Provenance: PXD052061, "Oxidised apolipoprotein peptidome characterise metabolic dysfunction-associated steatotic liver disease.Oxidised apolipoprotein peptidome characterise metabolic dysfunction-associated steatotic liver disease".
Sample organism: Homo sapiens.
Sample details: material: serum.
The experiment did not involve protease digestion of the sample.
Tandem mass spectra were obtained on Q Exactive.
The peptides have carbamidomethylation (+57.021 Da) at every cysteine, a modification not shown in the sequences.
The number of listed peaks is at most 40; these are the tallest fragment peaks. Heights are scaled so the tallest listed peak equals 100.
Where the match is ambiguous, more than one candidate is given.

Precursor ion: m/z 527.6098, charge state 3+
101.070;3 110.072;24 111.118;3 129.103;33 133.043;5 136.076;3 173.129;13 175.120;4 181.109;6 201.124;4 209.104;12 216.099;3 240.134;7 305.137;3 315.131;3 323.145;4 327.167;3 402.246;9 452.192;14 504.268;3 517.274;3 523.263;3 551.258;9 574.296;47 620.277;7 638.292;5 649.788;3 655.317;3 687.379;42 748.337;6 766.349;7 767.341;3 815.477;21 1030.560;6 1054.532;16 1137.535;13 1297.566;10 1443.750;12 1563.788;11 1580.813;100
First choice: HANEVSQKIGDNLR
Probability: 99%
Modified residues: none
Chemical formula: C65H109N23O23
Calculated mass: 1579.8067 Da
Matched intensity: 74%
Bond coverage: 12 of 13
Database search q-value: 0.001
Source protein: Apolipoprotein A-IV (APOA4, P06727)
Residues: 116-129
Measured neutral mass: 1579.808 Da
Residues the ladder does not order: N12-L13
Peak assignments: 175.120: y1, 402.246: y3, 517.274: y4, 574.296: y5, 687.379: y6, 815.477: y7, 1030.560: y9, 1443.750: y13, 209.104: b2, 323.145: b3, 452.192: b4, 551.258: b5, 638.292: b6, 766.349: b7, 504.268: b9++, 305.137: b3-H2O, 620.277: b6-H2O, 748.337: b7-H2O, 181.109: a2, 523.263: a5, 1580.813: precursor, 216.099: internal SQ, 315.131: internal ANE, 101.070: imm. Q, 110.072: imm. H